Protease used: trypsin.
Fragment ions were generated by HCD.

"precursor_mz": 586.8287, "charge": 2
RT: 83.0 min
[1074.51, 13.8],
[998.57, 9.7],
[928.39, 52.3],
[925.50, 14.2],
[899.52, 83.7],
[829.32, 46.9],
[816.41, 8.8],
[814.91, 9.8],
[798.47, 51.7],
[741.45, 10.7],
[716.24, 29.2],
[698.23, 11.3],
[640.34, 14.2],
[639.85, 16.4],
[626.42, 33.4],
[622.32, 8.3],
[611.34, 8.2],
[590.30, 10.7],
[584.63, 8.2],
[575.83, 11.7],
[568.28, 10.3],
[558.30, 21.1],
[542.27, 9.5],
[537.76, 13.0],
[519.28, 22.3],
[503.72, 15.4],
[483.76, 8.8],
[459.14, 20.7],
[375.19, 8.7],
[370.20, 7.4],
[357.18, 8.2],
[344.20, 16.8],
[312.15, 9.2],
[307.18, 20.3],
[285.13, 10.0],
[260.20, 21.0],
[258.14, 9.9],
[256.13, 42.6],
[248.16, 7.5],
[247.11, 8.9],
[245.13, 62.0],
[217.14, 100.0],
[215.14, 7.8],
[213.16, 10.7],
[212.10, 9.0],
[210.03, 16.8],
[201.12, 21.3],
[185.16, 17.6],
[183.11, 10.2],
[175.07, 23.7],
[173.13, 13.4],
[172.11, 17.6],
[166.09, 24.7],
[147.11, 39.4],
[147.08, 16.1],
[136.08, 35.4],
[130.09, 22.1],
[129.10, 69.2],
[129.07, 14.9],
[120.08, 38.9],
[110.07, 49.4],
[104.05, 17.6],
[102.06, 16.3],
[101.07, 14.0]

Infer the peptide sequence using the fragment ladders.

A neutral mass of 1171.643 Da follows from the precursor at m/z 586.8287 with charge 2+.

y ladder (C-terminus first), start = water + proton (19.018):
y1 147.11: +128.09 = K
y2 260.20: +113.09 = L/I
y? 626.42: +366.22 = a gap, not read here
y? 741.45: +115.03 = D
y? 798.47: +57.02 = G
y? 899.52: +101.05 = T
Final y -> MH+: 273.13 = a gap consistent with C(+57.02) + L/I, or S + W

Here is the b series, read from the N-terminus and starting from a proton (1.007):
b2 175.07: +174.06 = a mass that would fit S + S
b4 375.19: +200.12 = a gap consistent with L/I + S, or T + V

Given the precursor mass, the b ion at 175.07 and the y ion at 899.52 break bonds that are 99.07 apart: V

These singly charged ions give only part of the sequence: <gap 174.06>VTGD<gap 366.22>LK. Read L as L or I.

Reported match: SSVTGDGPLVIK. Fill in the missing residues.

174.06 = SS (calculated 174.064)
366.22 = GPLV (calculated 366.227)
Calculated mass 1171.645 Da; observed 1171.643 Da.

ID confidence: 99%
Annotation: 147.11 [y1 +K], 260.20 [y2 +I], 626.42 [y6], 741.45 [y7 +D], 798.47 [y8 +G], 899.52 [y9 +T], 175.07 [b2 +SS], 375.19 [b4 +VT], 129.10 [y1-H2O], 130.09 [y1-NH3], 256.13 [b3-H2O], 357.18 [b4-H2O], 147.08 [a2], 258.14 [int(VTG)]